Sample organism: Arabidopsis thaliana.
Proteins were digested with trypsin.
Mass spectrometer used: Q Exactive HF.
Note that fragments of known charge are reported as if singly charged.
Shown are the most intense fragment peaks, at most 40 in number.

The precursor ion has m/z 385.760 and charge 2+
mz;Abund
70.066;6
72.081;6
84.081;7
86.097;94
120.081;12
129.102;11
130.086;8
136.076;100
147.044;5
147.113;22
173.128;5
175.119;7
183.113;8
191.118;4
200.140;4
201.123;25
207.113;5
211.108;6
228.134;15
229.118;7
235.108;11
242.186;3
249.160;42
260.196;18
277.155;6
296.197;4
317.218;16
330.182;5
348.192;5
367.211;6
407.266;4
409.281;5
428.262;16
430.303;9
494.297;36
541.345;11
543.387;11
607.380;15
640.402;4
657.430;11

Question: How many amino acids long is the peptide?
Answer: Peptide length = 7 residues.

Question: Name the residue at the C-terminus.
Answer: Lysine (K)

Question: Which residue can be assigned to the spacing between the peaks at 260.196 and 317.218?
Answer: Here the gap is 57.022, a match for glycine (G) with its residue mass of 57.021.

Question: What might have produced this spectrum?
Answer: LNLIGIK
Confidence: 0.95

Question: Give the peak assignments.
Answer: 84.081 is Imm-K-NH3; 86.097 is Imm-L/I; 129.102 is y1-H2O; 130.086 is y1-NH3; 147.113 is y1; 200.140 is a2; 211.108 is b2-NH3; 228.134 is b2; 242.186 is y2-H2O; 260.196 is y2; 317.218 is y3; 430.303 is y4; 494.297 is b5-NH3; 543.387 is y5; 607.380 is b6-NH3; 640.402 is y6-NH3; 657.430 is y6

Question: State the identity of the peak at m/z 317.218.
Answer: The peak at m/z 317.218 belongs to y3, i.e. the last 3 residues (GIK), charge 1+.